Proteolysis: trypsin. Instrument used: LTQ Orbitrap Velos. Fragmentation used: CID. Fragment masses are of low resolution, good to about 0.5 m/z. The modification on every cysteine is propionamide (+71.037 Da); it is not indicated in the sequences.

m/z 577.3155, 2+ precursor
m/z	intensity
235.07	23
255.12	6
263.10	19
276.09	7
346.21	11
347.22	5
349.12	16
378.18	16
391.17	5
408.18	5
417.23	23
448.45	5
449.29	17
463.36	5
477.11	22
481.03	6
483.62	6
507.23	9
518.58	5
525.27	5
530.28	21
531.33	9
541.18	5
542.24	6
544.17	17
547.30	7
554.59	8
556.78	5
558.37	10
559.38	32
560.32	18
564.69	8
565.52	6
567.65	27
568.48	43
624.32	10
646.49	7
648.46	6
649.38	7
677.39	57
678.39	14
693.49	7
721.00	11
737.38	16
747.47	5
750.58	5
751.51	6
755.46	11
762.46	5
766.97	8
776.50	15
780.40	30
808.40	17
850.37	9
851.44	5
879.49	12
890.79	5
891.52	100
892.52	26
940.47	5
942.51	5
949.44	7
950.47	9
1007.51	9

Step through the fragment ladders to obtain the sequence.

A precursor at m/z 577.3155 with charge 2+ means a neutral mass of 1152.616 Da.

The y ladder begins at 19.018 (water plus a proton) and is read from the C-terminus:
y 346.21: +327.19 = residues not identified by this step
y 417.23: +71.02 = A
y 530.28: +113.05 = L/I
y 677.39: +147.11 = F
y 776.50: +99.11 = V
y 891.52: +115.02 = D
From the final y ion to the full peptide (MH+): 262.10 = a gap that fits D + F, or D + M(+15.99), or M + M, or V + Y (order open)

b ions read from the N-terminal end; the starting point is a proton (1.007):
b2 263.10: +262.09 = a gap that fits D + F, or D + M(+15.99), or M + M, or V + Y (order open)
b3 378.18: +115.08 = D
b4 477.11: +98.93 = V
b5 624.32: +147.21 = F
b6 737.38: +113.06 = L/I
b7 808.40: +71.02 = A
b8 879.49: +71.09 = A
b9 1007.51: +128.02 = K/Q
Mass difference, last b ion to MH+ minus H2O: 128.10 = K/Q

These steps get as far as (262.09 Da)DVFLAA(K/Q)(K/Q), leaving the gaps open. Each L may be isoleucine.

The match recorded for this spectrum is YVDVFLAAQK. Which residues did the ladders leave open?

262.09: YV, 262.132 by calculation
Whole peptide: calculated 1152.618 Da, measured 1152.616.

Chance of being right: 0.99
Fragment matches: y8 = 891.52; y6 = 677.39; p-H2O++ = 568.48; a7 = 780.40; y8 13C = 892.52; a2 = 235.07; y4 = 417.23; b4 = 477.11; y5 = 530.28; b2 = 263.10; b7 = 808.40; a4 = 449.29; b6 = 737.38; b3 = 378.18; y7 = 776.50; y6 13C = 678.39; b8 = 879.49; y3 = 346.21; b5 = 624.32; y5 13C = 531.33; b9 = 1007.51